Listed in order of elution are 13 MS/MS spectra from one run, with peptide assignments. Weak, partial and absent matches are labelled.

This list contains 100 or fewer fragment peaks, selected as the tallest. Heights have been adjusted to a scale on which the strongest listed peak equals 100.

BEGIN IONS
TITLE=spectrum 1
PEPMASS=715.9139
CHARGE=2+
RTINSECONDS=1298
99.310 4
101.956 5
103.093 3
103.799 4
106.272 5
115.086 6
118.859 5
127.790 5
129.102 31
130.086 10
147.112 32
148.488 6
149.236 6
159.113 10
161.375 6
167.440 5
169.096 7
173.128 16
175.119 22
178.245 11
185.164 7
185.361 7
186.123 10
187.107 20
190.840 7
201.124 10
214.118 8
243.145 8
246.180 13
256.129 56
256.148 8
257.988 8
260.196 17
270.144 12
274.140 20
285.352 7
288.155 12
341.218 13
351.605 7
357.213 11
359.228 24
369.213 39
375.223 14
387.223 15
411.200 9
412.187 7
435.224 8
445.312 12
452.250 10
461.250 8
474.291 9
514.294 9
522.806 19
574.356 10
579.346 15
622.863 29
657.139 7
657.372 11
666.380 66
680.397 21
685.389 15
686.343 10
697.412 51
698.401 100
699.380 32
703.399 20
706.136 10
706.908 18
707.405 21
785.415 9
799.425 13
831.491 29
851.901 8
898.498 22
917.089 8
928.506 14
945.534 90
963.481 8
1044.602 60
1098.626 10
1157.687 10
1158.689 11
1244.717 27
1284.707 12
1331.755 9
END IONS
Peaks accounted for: 147.112 y1; 260.196 y2; 445.312 y3; 574.356 y4; 703.399 y5; 831.491 y6; 945.534 y7; 1044.602 y8; 522.806 y8 2+; 1157.687 y9; 579.346 y9 2+; 1244.717 y10; 622.863 y10 2+; 1331.755 y11; 666.380 y11 2+; 187.107 b2; 274.140 b3; 387.223 b4; 1284.707 b11; 129.102 y1-H2O; 130.086 y1-NH3; 685.389 y5-H2O; 928.506 y7-NH3; 514.294 y8-NH3 2+; 657.372 y11-H2O 2+; 169.096 b2-H2O; 256.129 b3-H2O; 369.213 b4-H2O; 159.113 a2; 359.228 a4; 706.908 precursor-H2O 2+; 707.405 precursor-NH3 2+; 173.128 SI-CO internal; 186.123 VN-CO internal; 201.124 SI internal; 214.118 VN internal; 243.145 NK internal; 270.144 SSI-H2O internal; 288.155 SSI internal; 1158.689 y9 iso1
Best match: VSSIVNKEEK[Carbamidomethyl]IK
Assignment confidence: 75%
Other possibilities: something unlisted - 25%
Precursor neutral mass: 1429.813 Da

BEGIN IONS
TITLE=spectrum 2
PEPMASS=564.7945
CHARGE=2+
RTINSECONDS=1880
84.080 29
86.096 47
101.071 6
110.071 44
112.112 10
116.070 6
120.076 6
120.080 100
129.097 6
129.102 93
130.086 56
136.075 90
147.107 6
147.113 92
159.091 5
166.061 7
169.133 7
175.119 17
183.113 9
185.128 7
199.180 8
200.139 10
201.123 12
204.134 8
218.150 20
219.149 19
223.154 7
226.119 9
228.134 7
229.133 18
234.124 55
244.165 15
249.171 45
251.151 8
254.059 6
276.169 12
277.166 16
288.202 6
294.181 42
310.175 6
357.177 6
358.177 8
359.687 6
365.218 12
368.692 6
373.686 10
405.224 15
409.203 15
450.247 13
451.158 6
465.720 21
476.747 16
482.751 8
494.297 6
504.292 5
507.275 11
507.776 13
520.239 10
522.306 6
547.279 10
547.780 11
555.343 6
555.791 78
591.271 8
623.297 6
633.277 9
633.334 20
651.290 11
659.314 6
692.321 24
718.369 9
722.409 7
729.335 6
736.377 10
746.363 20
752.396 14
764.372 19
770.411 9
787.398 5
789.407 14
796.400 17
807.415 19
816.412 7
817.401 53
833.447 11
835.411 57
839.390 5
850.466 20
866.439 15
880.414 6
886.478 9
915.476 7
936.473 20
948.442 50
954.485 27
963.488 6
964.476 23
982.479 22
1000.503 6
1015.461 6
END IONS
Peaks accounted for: 147.113 y1; 294.181 y2; 365.218 y3; 770.411 y6; 651.290 b4; 764.372 b5; 835.411 b6; 982.479 b7; 129.102 y1-H2O; 130.086 y1-NH3; 276.169 y2-H2O; 752.396 y6-H2O; 633.277 b4-H2O; 746.363 b5-H2O; 373.686 b5-H2O 2+; 817.401 b6-H2O; 409.203 b6-H2O 2+; 964.476 b7-H2O; 623.297 a4; 736.377 a5; 807.415 a6; 954.485 a7; 555.791 precursor-H2O 2+; 185.128 LA internal; 84.080 imm K-NH3; 86.096 imm L/I; 120.080 imm F; 136.075 imm Y; 159.091 imm W
Best match: W[Oxidation]REYLAFK
Assignment confidence: 65%
Other possibilities: something unlisted - 35%
Precursor neutral mass: 1127.574 Da

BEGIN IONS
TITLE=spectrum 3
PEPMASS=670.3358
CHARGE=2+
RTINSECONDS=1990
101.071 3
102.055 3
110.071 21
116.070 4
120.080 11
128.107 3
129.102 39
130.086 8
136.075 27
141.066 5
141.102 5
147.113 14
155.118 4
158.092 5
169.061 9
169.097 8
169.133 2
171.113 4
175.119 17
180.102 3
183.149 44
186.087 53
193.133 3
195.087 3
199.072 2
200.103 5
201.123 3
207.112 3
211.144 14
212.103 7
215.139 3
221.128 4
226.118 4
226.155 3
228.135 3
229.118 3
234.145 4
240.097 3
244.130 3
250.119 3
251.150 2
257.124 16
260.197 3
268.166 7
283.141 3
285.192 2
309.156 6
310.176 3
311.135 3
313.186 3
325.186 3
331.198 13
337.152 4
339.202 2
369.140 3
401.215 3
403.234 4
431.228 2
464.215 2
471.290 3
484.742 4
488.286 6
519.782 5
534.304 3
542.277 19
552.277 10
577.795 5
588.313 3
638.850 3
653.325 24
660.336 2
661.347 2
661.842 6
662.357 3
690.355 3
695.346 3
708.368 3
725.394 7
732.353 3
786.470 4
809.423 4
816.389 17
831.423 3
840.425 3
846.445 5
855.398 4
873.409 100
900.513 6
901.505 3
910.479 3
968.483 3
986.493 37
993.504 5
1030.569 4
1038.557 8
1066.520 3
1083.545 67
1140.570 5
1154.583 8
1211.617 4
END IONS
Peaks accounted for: 175.119 y1; 552.277 y4; 653.325 y5; 816.389 y6; 873.409 y7; 986.493 y8; 1083.545 y9; 542.277 y9 2+; 1154.583 y10; 577.795 y10 2+; 186.087 b2; 257.124 b3; 464.215 y3-NH3; 855.398 y7-H2O; 968.483 y8-H2O; 484.742 y8-H2O 2+; 1066.520 y9-NH3; 169.061 b2-NH3; 240.097 b3-NH3; 337.152 b4-NH3; 158.092 a2; 141.102 AP-CO internal; 169.097 AP internal; 171.113 IG internal; 183.149 PI-CO internal; 211.144 PI internal; 268.166 PIG internal; 283.141 NAP internal; 339.202 APIG internal; 431.228 PIGY internal; 136.075 imm Y
Best match: ANAPIGYTAYE[Methyl]R
Assignment confidence: 85%
Other possibilities: something unlisted - 15%
Error: +0.2 ppm
Precursor neutral mass: 1338.657 Da
Residues whose order the peaks leave open: A1-N2, A9-E11

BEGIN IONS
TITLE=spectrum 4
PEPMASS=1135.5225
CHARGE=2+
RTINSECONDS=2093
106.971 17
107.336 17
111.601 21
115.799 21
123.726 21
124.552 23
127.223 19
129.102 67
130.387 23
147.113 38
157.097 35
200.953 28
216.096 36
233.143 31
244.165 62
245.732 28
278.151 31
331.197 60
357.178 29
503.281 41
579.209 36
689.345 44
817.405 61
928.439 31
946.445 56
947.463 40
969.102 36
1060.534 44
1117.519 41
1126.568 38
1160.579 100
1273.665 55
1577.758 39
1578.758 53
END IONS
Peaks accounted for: 147.113 y1; 244.165 y2; 331.197 y3; 503.281 y5; 689.345 y7; 817.405 y8; 946.445 y9; 1160.579 y11; 1273.665 y12; 129.102 y1-H2O; 928.439 y9-H2O; 357.178 ATSP internal
Best match: LSTM[Oxidation]N[Deamidated]ASNC[Carbamidomethyl]ITLEQGEATSPK isolated at M+1
Assignment confidence: 60%
Other possibilities: LSTM[Oxidation]NASN[Deamidated]C[Carbamidomethyl]ITLEQGEATSPK isolated at M+1 - 30%
Organism: Prevotella intermedia
Precursor neutral mass: 2269.030 Da (M+1 peak)

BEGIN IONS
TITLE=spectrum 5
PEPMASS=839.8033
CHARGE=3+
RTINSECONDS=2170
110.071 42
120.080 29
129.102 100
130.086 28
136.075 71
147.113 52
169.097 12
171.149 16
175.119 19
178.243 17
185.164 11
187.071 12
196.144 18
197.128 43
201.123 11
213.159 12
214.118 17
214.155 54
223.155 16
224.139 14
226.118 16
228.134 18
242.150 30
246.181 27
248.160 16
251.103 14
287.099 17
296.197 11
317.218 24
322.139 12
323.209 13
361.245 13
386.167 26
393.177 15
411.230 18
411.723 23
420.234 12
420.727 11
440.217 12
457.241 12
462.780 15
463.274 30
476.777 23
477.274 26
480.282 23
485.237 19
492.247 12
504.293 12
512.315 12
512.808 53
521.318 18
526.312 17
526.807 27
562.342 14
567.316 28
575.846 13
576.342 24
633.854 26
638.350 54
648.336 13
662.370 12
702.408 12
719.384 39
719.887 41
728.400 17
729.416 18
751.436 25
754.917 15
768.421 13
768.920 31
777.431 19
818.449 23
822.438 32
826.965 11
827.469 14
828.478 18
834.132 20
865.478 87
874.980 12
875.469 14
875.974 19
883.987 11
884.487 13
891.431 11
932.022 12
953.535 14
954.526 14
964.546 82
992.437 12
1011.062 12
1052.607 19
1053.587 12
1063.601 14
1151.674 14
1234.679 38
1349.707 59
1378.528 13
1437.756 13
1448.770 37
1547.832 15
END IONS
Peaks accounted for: 147.113 y1; 246.181 y2; 317.218 y3; 480.282 y4; 567.316 y5; 638.350 y6; 751.436 y7; 865.478 y8; 964.546 y9; 1349.707 y13; 1448.770 y14; 1547.832 y15; 242.150 b2; 777.431 b14 2+; 826.965 b15 2+; 883.987 b16 2+; 129.102 y1-H2O; 130.086 y1-NH3; 224.139 b2-H2O; 323.209 b3-H2O; 702.408 b6-H2O; 420.234 b7-H2O 2+; 420.727 b7-NH3 2+; 953.535 b8-NH3; 476.777 b8-H2O 2+; 477.274 b8-NH3 2+; 1052.607 b9-NH3; 526.312 b9-H2O 2+; 526.807 b9-NH3 2+; 1151.674 b10-NH3; 575.846 b10-H2O 2+; 576.342 b10-NH3 2+; 1437.756 b13-NH3; 719.384 b13-NH3 2+; 768.421 b14-H2O 2+; 768.920 b14-NH3 2+; 818.449 b15-NH3 2+; 874.980 b16-H2O 2+; 875.469 b16-NH3 2+; 932.022 b17-NH3 2+; 214.155 a2; 834.132 precursor-NH3 3+; 185.164 LV-CO internal; 213.159 LV internal; 214.118 VN internal; 228.134 NI internal; 251.103 SY internal; 287.099 NGS[Formyl] internal; 322.139 ASY internal; 386.167 VNGS[Formyl] internal; 393.177 ASYA internal; 110.071 imm H; 136.075 imm Y; 719.887 b13-NH3 2+ iso1; 827.469 b15 2+ iso1; 875.974 b16-NH3 2+ iso1; 884.487 b16 2+ iso1
Best match: QLVNHKHIVVNGS[Formyl]VVNIASYAVK
Assignment confidence: 85%
Other possibilities: something unlisted - 15%
Error: +0.7 ppm
Organism: Prevotella intermedia
Precursor neutral mass: 2516.388 Da
Residues whose order the peaks leave open: Q1-L2, V3-I8, N11-V14

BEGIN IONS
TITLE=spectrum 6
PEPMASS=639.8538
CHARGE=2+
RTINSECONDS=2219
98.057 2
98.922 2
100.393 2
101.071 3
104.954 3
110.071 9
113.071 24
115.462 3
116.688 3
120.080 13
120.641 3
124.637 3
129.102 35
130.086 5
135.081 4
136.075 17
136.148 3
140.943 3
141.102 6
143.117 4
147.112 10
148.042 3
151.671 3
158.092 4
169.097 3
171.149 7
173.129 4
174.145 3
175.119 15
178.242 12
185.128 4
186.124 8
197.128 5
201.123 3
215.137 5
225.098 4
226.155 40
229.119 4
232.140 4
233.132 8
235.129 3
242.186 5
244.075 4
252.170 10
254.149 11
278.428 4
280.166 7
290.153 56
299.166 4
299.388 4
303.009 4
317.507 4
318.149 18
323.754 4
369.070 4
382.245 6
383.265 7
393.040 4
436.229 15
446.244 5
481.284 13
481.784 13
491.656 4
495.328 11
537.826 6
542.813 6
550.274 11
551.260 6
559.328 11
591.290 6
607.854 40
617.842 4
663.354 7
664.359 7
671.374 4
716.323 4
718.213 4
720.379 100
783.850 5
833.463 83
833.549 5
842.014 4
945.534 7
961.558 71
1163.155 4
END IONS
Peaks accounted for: 175.119 y1; 232.140 y2; 436.229 y4; 550.274 y5; 663.354 y6; 720.379 y7; 833.463 y8; 961.558 y9; 481.284 y9 2+; 537.826 y10 2+; 318.149 b2; 446.244 b3; 559.328 b4; 158.092 y1-NH3; 254.149 b2-CH4SO; 382.245 b3-CH4SO; 495.328 b4-CH4SO; 290.153 a2; 607.854 precursor-CH4SO 2+; 242.186 IK internal; 120.080 imm F; 481.784 y9 2+ iso1
Best match: [Carbamidomethyl]-M[Oxidation]IKIGINGFGR
Assignment confidence: 85%
Other possibilities: something unlisted - 15%
Error: +1.3 ppm
Precursor neutral mass: 1277.693 Da
Residues whose order the peaks leave open: G8-F9

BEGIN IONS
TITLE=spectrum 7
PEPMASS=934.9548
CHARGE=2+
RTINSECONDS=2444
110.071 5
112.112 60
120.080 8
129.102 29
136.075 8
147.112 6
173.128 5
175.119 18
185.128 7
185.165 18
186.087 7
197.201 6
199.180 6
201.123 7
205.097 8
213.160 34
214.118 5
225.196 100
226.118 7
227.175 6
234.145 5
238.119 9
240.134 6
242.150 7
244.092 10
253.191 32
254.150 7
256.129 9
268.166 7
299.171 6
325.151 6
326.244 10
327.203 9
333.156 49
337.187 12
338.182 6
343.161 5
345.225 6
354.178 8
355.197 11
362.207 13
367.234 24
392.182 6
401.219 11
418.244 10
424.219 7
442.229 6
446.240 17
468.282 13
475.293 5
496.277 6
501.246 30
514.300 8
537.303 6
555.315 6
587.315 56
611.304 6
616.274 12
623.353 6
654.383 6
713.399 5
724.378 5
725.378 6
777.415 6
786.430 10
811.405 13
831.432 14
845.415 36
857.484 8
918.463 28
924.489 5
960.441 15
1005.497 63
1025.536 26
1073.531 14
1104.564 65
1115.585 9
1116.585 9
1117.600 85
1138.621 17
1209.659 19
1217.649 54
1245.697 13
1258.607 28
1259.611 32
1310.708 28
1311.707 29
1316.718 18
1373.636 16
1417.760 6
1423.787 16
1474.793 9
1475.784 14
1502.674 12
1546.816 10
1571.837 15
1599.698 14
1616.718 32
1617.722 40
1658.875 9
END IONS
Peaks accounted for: 175.119 y1; 338.182 y2; 501.246 y3; 616.274 y4; 845.415 y6; 960.441 y7; 1073.531 y8; 1258.607 y10; 1373.636 y11; 1502.674 y12; 1616.718 y13; 253.191 b2; 367.234 b3; 496.277 b4; 611.304 b5; 1599.698 y13-NH3; 112.112 a1; 225.196 a2; 468.282 a4; 299.171 GQL internal; 136.075 imm Y; 1259.611 y10 iso1; 1617.722 y13 iso1
Best match: [Delta:H(2)C(2)]-IINEDGQLDTKDYYR
Assignment confidence: 90%
Error: -0.1 ppm
Precursor neutral mass: 1867.895 Da
Residues whose order the peaks leave open: I1-I2, G6-Q7, T10-K11

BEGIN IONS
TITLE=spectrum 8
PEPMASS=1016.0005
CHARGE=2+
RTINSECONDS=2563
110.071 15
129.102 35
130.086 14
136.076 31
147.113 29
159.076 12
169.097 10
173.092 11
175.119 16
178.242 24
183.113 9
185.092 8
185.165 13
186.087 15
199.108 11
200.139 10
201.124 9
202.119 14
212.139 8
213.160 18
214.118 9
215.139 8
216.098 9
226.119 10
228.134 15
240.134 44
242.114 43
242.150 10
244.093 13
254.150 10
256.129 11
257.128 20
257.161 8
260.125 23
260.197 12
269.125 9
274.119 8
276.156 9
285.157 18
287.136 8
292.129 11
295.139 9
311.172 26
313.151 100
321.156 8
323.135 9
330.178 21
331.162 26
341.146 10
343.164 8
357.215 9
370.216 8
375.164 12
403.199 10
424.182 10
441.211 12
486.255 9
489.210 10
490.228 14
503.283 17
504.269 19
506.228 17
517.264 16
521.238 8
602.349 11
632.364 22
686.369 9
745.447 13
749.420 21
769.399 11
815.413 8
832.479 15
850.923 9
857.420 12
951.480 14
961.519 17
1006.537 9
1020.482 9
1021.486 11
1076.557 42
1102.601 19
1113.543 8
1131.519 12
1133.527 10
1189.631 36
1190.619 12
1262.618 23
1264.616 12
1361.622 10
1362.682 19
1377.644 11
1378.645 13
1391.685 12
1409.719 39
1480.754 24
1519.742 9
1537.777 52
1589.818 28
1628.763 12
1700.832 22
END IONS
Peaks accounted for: 147.113 y1; 276.156 y2; 504.269 y4; 632.364 y5; 745.447 y6; 832.479 y7; 961.519 y8; 1076.557 y9; 1189.631 y10; 1409.719 y12; 1480.754 y13; 1537.777 y14; 769.399 y14 2+; 1700.832 y15; 850.923 y15 2+; 159.076 b2; 260.125 b3; 331.162 b4; 129.102 y1-H2O; 130.086 y1-NH3; 486.255 y4-H2O; 242.114 b3-H2O; 313.151 b4-H2O; 186.087 GAG internal; 292.129 AYG internal; 357.215 LKD internal; 136.076 imm Y
Best match: SATAYGAGYIDESLKDLEK
Assignment confidence: 99%
Error: +1.0 ppm
Organism: Prevotella intermedia
Precursor neutral mass: 2029.986 Da
Residues whose order the peaks leave open: S1-A2, G8-Y9, D16-L17

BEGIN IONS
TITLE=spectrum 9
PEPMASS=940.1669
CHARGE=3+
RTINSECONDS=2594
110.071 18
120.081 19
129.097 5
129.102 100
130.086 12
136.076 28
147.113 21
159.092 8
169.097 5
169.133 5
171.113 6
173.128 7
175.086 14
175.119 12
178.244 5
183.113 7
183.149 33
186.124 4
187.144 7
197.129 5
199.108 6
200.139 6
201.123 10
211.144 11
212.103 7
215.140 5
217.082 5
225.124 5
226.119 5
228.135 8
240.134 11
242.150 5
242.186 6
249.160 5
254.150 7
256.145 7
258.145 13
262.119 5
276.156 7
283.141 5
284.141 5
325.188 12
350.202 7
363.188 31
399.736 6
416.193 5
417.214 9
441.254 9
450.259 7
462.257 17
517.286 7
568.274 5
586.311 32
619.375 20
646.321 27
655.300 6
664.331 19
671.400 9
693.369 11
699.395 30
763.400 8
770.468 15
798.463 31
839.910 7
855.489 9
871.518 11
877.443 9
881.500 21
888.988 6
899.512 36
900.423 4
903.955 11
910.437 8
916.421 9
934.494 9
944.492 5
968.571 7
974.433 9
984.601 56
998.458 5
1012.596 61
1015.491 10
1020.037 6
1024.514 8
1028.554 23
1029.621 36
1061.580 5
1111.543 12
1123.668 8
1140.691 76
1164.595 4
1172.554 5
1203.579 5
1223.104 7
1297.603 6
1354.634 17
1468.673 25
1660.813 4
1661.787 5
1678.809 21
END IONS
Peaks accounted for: 147.113 y1; 276.156 y2; 363.188 y3; 462.257 y4; 664.331 y5; 763.400 y6; 877.443 y7; 1024.514 y8; 1111.543 y9; 1297.603 y11; 1354.634 y12; 1468.673 y13; 1678.809 y15; 839.910 y15 2+; 903.955 y16 2+; 586.311 b5; 699.395 b6; 350.202 b6 2+; 798.463 b7; 399.736 b7 2+; 899.512 b8; 450.259 b8 2+; 1012.596 b9; 1140.691 b10; 619.375 b11 2+; 1028.554 b19 2+; 129.102 y1-H2O; 130.086 y1-NH3; 258.145 y2-H2O; 646.321 y5-H2O; 1660.813 y15-H2O; 1661.787 y15-NH3; 881.500 b8-H2O; 441.254 b8-H2O 2+; 1123.668 b10-NH3; 888.988 b17-H2O 2+; 1020.037 b19-NH3 2+; 671.400 a6; 770.468 a7; 871.518 a8; 984.601 a9; 934.494 precursor-NH3 3+; 173.128 VT-CO internal; 183.113 VT-H2O internal; 183.149 PI-CO internal; 187.144 TI-CO internal; 197.129 TI-H2O internal; 200.139 IN-CO internal; 201.123 VT internal; 211.144 PI internal; 212.103 PN internal; 215.140 TI internal; 217.082 ES internal; 228.135 IN internal; 242.186 IK internal; 262.119 FN internal; 283.141 PNA internal; 325.188 PIN internal; 416.193 NVW[Oxidation] internal; 568.274 PINGGE internal; 120.081 imm F; 159.092 imm W
Best match: RFPNAIVTIKPINGGESFNVW[Oxidation]VSEK
Assignment confidence: 90%
Error: -0.9 ppm
Precursor neutral mass: 2817.479 Da
Residues whose order the peaks leave open: R1-A5, G15-E16

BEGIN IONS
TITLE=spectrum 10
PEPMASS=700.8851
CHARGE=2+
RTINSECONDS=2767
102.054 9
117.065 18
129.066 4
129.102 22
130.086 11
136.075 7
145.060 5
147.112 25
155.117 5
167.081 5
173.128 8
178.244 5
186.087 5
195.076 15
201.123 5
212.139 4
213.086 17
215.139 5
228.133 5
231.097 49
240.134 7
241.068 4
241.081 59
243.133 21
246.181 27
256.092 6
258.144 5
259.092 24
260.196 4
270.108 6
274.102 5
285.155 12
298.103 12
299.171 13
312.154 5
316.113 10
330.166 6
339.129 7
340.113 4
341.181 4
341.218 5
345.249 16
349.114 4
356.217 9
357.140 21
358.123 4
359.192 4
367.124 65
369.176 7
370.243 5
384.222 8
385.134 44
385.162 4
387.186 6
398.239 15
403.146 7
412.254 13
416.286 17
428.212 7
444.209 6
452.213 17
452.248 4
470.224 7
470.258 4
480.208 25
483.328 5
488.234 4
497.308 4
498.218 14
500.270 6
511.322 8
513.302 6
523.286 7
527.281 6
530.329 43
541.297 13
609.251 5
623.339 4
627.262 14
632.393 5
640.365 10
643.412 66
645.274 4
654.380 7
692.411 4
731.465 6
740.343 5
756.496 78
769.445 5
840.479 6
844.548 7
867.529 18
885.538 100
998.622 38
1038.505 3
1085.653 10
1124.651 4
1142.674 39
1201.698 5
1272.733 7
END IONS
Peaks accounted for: 147.112 y1; 246.181 y2; 345.249 y3; 416.286 y4; 530.329 y5; 643.412 y6; 756.496 y7; 885.538 y8; 998.622 y9; 1085.653 y10; 1142.674 y11; 259.092 b2; 316.113 b3; 403.146 b4; 645.274 b6; 129.102 y1-H2O; 130.086 y1-NH3; 513.302 y5-NH3; 867.529 y8-H2O; 241.081 b2-H2O; 298.103 b3-H2O; 385.134 b4-H2O; 498.218 b5-H2O; 627.262 b6-H2O; 740.343 b7-H2O; 1038.505 b10-H2O; 102.054 a1; 231.097 a2; 117.065 GS-CO internal; 145.060 GS internal; 173.128 SL-CO internal; 186.087 NA internal; 201.123 SL internal; 215.139 LE-CO internal; 228.133 IN internal; 240.134 GSL-H2O internal; 243.133 LE internal; 256.092 EGS-H2O internal; 258.144 GSL internal; 274.102 EGS internal; 285.155 NAV internal; 299.171 INA internal; 312.154 SLE-H2O internal; 330.166 SLE internal; 341.218 LIN internal; 356.217 LEL internal; 384.222 NAVV internal; 387.186 EGSL internal; 398.239 INAV internal; 412.254 LINA internal; 470.258 ELIN internal
Best match: EEGSLELINAVVK
Assignment confidence: 75%
Other possibilities: something unlisted - 25%
Precursor neutral mass: 1399.756 Da

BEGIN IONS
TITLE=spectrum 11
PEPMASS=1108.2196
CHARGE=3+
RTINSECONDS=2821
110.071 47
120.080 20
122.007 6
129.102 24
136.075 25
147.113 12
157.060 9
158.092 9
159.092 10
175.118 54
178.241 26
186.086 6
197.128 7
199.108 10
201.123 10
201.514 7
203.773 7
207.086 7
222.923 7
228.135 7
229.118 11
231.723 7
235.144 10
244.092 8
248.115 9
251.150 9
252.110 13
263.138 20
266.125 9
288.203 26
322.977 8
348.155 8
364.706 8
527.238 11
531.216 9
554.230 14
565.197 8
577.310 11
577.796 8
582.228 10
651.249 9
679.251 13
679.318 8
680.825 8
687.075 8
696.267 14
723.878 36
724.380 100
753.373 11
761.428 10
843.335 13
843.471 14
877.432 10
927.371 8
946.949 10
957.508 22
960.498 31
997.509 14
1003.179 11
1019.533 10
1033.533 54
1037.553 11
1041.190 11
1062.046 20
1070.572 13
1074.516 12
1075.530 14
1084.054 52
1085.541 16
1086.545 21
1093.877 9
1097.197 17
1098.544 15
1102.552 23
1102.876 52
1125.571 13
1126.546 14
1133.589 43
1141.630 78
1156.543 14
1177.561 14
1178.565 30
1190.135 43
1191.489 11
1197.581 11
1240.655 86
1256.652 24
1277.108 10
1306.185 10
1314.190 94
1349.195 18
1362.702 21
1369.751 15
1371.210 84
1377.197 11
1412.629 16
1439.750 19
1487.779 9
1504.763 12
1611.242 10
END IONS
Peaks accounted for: 175.118 y1; 288.203 y2; 843.471 y7; 957.508 y8; 1141.630 y10; 1256.652 y11; 1369.751 y12; 1033.533 y18 2+; 1084.054 y19 2+; 1133.589 y20 2+; 1190.135 y21 2+; 1240.655 y22 2+; 1314.190 y23 2+; 1371.210 y24 2+; 1439.750 y25 2+; 1041.190 y28 3+; 582.228 b6; 696.267 b7; 843.335 b8; 1156.543 b11; 158.092 y1-NH3; 1362.702 y24-NH3 2+; 565.197 b6-NH3; 554.230 a6; 186.086 NA internal; 199.108 TP internal; 201.123 VT internal; 228.135 LN internal; 229.118 ID internal; 244.092 DQ internal; 252.110 HN internal; 266.125 GAH internal; 110.071 imm H; 120.080 imm F
Best match: NSN[Deamidated]GAHNFTIVTPRDQAEIDALNAQINELR
Assignment confidence: 70%
Other possibilities: N[Deamidated]SNGAHNFTIVTPRDQAEIDALNAQINELR - 25%
Same sequence; the site is what is uncertain.
Precursor neutral mass: 3321.637 Da

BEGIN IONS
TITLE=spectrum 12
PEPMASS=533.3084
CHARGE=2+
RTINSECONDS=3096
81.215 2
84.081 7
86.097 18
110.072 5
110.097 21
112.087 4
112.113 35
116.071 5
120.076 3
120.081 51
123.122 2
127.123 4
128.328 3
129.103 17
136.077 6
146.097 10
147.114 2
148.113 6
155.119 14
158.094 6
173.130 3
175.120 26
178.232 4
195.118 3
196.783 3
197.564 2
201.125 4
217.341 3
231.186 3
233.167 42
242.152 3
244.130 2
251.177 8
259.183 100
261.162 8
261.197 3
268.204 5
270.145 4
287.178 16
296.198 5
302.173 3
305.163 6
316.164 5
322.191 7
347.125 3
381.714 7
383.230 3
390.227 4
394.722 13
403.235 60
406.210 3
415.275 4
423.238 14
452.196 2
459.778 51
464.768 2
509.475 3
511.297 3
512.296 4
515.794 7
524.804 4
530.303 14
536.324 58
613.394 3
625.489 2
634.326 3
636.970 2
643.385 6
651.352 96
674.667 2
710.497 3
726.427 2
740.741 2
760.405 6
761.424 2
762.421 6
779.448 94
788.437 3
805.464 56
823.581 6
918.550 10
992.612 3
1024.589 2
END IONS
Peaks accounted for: nothing assigned
Best match: unknown
Precursor neutral mass: 1064.602 Da

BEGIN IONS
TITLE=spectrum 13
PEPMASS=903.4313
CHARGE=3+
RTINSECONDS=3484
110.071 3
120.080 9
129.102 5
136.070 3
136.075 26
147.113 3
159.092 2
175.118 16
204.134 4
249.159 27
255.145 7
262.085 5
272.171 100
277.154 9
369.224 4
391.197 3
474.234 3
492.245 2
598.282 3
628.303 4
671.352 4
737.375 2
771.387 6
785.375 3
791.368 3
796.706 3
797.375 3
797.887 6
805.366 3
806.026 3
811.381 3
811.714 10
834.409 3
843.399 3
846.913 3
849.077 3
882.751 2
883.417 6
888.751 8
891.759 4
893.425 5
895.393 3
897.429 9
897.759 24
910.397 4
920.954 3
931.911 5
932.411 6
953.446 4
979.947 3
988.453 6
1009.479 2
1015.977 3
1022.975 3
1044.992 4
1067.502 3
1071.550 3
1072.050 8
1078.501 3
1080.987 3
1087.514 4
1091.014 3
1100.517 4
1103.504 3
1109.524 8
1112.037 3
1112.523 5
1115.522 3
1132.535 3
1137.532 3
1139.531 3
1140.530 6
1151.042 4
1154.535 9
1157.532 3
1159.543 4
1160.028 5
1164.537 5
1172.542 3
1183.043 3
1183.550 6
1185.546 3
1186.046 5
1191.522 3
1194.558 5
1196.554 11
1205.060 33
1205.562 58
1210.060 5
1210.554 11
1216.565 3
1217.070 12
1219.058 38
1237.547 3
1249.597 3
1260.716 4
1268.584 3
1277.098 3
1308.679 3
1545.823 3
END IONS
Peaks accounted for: nothing assigned
Best match: not identified
Precursor neutral mass: 2707.272 Da

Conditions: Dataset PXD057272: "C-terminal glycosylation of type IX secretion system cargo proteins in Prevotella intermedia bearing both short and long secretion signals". The sample derives from Prevotella intermedia ATCC 25611 = DSM 20706. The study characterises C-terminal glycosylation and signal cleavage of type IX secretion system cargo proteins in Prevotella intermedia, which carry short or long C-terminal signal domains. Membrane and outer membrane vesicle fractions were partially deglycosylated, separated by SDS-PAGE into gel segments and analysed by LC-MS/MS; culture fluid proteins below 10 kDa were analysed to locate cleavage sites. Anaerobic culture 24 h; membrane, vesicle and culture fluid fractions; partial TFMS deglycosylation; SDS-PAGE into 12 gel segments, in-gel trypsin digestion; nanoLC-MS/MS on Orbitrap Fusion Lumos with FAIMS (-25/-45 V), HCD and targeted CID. Sample conditions: strain: ATCC 25611; medium: brain-heart infusion and tryptic soy broth with hemin, vitamin K and cysteine; time: 24 h growth. Peptides were generated by digestion with trypsin. MS/MS acquired on Orbitrap Fusion Lumos.